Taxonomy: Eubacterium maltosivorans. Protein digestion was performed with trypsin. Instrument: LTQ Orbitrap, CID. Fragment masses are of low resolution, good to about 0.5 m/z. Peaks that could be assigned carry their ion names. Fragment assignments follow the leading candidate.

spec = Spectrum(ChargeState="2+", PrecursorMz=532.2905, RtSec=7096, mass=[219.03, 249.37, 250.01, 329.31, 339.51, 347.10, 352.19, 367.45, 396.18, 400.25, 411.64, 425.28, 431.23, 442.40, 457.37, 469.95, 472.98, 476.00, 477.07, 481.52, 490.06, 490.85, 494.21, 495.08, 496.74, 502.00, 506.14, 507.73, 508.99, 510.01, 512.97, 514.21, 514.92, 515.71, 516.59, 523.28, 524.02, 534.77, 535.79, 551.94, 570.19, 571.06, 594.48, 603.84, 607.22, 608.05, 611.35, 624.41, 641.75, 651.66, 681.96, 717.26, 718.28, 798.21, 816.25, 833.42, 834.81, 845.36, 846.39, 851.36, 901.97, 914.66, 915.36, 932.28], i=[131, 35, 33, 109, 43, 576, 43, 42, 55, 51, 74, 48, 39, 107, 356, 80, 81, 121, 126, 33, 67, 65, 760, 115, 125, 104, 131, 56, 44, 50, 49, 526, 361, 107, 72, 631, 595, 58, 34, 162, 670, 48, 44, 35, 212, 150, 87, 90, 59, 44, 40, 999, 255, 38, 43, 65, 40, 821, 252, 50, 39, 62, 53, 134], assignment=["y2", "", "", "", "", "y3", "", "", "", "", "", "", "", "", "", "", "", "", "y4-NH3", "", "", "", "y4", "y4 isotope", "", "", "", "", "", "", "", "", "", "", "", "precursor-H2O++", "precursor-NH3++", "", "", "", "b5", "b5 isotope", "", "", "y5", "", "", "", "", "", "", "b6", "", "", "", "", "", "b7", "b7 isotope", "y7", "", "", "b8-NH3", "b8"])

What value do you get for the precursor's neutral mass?
Result 1062.566 Da; calc: (m/z − 1.00728) × 2.

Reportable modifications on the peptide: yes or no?
Negative.

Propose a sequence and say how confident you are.
VLDELFQSI
Assignment confidence: 99%

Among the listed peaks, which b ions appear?
b5, b6, b7 and b8.

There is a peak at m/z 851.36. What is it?
It is y7 at m/z 851.36: the last 7 residues (DELFQSI), charge 1+.

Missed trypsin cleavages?
Count: 0.